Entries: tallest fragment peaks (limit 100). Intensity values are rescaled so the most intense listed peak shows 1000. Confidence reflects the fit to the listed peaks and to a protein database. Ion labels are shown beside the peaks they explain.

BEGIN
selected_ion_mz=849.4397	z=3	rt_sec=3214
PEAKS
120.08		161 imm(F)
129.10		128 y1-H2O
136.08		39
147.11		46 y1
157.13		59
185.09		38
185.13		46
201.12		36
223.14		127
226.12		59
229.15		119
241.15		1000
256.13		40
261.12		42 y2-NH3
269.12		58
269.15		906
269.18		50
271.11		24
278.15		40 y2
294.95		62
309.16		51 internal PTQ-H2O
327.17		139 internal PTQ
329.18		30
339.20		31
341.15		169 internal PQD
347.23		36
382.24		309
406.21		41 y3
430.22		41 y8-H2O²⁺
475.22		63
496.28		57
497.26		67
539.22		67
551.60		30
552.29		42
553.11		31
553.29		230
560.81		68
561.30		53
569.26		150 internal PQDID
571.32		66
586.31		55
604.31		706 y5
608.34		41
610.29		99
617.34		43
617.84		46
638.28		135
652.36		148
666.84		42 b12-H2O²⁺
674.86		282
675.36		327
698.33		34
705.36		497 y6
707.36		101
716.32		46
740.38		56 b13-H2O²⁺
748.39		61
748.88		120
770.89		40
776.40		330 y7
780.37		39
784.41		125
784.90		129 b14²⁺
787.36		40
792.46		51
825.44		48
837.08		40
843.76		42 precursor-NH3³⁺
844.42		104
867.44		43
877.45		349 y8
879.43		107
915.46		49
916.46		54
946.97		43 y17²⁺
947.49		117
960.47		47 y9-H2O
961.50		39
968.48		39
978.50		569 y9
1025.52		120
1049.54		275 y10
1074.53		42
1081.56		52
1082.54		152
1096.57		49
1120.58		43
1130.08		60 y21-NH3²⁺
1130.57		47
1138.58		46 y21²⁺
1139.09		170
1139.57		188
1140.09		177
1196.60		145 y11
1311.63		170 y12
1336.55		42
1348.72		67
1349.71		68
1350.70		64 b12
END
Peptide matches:
#1 [Acetyl]-DLLNGVKPQDIDFATTATPTQMK [90%]
Modifications: acetylation on the N-terminus
Formula: C111H180N28O38S
Error: +9.4 ppm
Intensity explained: 38%
Protein match: CCA tRNA nucleotidyltransferase 1, mitochondrial (TRNT1, Q96Q11)
Protein positions: 68-90
Organism: Homo sapiens
Neutral mass: 2545.297 Da
Residues the ladder does not order: D1-L2, L3-V6, K7-I11, P19-T20

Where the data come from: The biological source of the sample is Homo sapiens. Enzyme: trypsin. Fragmentation mode: HCD.